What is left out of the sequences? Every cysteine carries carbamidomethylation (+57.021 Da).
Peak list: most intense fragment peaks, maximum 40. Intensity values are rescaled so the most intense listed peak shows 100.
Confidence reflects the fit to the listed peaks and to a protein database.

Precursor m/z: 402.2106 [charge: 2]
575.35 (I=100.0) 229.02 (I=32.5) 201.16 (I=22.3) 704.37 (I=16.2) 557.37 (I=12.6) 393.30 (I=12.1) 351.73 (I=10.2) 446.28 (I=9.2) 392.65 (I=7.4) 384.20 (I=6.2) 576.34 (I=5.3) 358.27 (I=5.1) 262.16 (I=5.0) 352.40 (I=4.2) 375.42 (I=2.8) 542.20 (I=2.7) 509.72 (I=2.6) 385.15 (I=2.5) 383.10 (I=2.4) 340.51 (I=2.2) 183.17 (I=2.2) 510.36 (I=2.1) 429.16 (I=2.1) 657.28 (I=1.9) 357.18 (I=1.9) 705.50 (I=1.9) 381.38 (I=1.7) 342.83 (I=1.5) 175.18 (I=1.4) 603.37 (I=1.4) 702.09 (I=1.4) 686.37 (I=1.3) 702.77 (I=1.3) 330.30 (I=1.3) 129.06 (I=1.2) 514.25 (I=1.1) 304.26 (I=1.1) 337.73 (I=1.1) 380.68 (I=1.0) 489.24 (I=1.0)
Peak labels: a2+ at 201.16, b2+ at 229.02, y2+ at 262.16, y3+ at 375.42, prec-H2O++ at 393.30, y4+ at 446.28, b5+ at 542.20, y5-H2O+ at 557.37, y5+ at 575.35, y5+ M+1 at 576.34, y6+ at 704.37, y6+ M+1 at 705.50
Top candidate: VEEALDK (prob. 99%)
Monoisotopic mass: 802.4072 Da; Residues whose order the peaks leave open: D6-K7

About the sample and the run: Source species: Verticillium longisporum. Sample details: strain: Vl43; material: culture supernatant (exoproteome); medium: simulated xylem medium; time: 4 days in test medium after 4 days pre-culture. Cleaved with trypsin. The mass spectrometer used was LTQ Orbitrap Velos, with CID as the fragmentation method. Expect fragment mass errors of up to 0.5 m/z.